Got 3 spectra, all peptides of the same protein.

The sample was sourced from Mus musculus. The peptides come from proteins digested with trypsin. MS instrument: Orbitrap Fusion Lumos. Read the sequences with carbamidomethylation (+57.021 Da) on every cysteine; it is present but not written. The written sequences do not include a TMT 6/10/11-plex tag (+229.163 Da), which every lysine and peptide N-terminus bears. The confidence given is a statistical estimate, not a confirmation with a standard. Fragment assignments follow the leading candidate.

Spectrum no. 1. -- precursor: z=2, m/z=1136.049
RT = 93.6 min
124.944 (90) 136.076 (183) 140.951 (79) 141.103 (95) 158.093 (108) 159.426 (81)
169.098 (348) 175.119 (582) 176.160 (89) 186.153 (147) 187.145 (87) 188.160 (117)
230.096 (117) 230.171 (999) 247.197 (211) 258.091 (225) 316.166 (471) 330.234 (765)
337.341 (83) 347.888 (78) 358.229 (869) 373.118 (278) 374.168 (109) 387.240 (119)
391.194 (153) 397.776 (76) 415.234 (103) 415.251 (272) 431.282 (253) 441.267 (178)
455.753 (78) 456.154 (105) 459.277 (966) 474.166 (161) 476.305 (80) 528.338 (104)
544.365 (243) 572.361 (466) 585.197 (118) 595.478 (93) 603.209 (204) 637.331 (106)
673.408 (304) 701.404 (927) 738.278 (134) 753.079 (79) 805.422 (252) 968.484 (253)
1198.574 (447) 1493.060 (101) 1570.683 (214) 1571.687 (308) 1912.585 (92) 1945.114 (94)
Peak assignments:
175.119 y(1)
391.194 y(3)
637.331 y(5)
805.422 y(7)
968.484 y(8)
1198.574 y(10)
1570.683 y(13)
358.229 b(1)
459.277 b(2)
572.361 b(3)
701.404 b(4)
158.093 y(1)-NH3
374.168 y(3)-NH3
441.267 b(2)-H2O
330.234 a(1)
431.282 a(2)
544.365 a(3)
673.408 a(4)
141.103 PA-CO internal
169.098 PA internal
230.096 PC-CO internal
258.091 PC internal
316.166 PAF internal
373.118 PCD internal
415.234 PAFV internal
474.166 PCDT internal
603.209 PCDTE internal
136.076 immonium Y
230.171 cleaved tag
1571.687 y(13) 13C
Putative peptide: QTLEPCDTEYPAFVSER (0.99)

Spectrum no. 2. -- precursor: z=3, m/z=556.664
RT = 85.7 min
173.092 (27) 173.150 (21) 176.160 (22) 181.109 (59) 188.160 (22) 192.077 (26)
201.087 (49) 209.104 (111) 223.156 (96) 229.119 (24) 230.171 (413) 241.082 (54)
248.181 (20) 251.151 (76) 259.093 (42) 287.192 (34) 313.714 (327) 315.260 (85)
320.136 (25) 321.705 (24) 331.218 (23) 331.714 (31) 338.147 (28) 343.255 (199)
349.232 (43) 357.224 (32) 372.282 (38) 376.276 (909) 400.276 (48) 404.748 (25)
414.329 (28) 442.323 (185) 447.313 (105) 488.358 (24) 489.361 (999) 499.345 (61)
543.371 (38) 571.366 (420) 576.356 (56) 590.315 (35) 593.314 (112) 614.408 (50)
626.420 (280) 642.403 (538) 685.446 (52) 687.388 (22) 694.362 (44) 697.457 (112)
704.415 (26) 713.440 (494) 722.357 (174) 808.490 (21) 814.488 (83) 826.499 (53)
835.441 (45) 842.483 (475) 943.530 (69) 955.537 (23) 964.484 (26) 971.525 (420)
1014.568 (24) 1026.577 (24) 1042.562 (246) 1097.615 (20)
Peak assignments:
376.276 y(1)
489.361 y(2)
626.420 y(3)
313.714 y(3)++
697.457 y(4)
349.232 y(4)++
826.499 y(5)
955.537 y(6)
1026.577 y(7)
1097.615 y(8)
343.255 b(1)
442.323 b(2)
571.366 b(3)
642.403 b(4)
713.440 b(5)
842.483 b(6)
971.525 b(7)
1042.562 b(8)
590.315 b(9)++
808.490 y(5)-H2O
404.748 y(5)-H2O++
315.260 a(1)
414.329 a(2)
543.371 a(3)
614.408 a(4)
685.446 a(5)
814.488 a(6)
943.530 a(7)
1014.568 a(8)
173.092 EA-CO internal
181.109 AH-CO internal
201.087 EA internal
209.104 AH internal
223.156 HL-CO internal
229.119 VE internal
241.082 EE-H2O internal
251.151 HL internal
259.093 EE internal
320.136 EAH-H2O internal
338.147 EAH internal
230.171 cleaved tag
Putative peptide: LVEAAEEAHLK (0.99)

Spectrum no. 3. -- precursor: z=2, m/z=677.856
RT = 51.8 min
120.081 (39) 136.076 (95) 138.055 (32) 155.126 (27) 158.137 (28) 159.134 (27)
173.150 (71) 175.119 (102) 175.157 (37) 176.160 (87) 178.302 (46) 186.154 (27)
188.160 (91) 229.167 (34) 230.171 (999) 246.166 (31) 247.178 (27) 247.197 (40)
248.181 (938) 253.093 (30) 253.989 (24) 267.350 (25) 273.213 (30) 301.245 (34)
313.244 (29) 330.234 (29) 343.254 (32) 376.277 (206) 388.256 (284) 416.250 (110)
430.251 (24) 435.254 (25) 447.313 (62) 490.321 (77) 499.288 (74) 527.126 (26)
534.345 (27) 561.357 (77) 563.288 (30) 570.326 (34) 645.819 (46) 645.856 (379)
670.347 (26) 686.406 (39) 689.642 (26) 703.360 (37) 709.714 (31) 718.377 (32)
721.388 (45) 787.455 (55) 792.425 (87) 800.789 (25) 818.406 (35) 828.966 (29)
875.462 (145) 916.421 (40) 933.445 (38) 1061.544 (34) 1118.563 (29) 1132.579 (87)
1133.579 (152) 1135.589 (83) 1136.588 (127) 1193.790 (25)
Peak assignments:
376.277 y(1)
490.321 y(2)
561.357 y(3)
721.388 y(4)
792.425 y(5)
416.250 b(1)
563.288 b(2)
875.462 y(6)-CH4SO
499.288 b(2)-CH4SO
570.326 b(3)-CH4SO
388.256 a(1)
645.856 p-CH4SO++
230.171 cleaved tag
Putative peptide: WM(ox)ACANK (0.99)

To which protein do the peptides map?
Voltage-dependent calcium channel subunit alpha-2/delta-3 (Cacna2d3, Q9Z1L5).

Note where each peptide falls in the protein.
LVEAAEEAHLK (109-119), WMACANK (409-415), QTLEPCDTEYPAFVSER (964-980).

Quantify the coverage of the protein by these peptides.
Of the 1091 residues in the protein, the peptides cover 35, or 3%.